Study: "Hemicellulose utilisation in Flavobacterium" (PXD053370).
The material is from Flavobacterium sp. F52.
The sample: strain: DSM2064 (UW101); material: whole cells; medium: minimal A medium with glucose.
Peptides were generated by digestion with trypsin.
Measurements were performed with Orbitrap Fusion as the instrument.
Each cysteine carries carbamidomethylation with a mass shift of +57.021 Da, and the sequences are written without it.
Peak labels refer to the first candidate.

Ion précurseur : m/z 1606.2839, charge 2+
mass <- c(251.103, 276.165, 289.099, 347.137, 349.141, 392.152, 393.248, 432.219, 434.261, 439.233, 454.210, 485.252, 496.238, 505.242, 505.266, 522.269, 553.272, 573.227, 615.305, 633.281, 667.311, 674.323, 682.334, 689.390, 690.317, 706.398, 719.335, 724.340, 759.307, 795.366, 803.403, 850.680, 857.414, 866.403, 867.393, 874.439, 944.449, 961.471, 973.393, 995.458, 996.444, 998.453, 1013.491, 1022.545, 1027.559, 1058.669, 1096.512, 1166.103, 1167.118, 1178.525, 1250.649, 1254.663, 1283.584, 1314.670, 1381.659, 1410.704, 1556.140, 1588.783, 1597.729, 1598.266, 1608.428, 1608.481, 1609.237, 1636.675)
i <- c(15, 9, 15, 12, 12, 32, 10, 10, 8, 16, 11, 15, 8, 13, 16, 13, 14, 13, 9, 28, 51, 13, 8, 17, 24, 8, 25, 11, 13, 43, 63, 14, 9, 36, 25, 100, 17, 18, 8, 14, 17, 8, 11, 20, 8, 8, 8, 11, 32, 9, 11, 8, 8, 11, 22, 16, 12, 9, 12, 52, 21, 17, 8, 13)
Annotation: 276.17 y2 | 439.23 y3 | 553.27 y4 | 667.31 y5 | 795.37 y6 | 866.40 y7 | 995.46 y8 | 1410.70 y26^2 | 392.15 b3 | 505.24 b4 | 690.32 b6 | 803.40 b7 | 874.44 b8 | 961.47 b9 | 1178.53 y10-NH3 | 857.41 b8-NH3 | 944.45 b9-NH3
Best candidate: NNYLQGLASLTDLLDAENASLEAQNNYTR, high
Mods: none | Molecular formula: C136H215N39O51 | Monoisotopic mass: 3210.5429 Da | Measured neutral mass: 3210.553 Da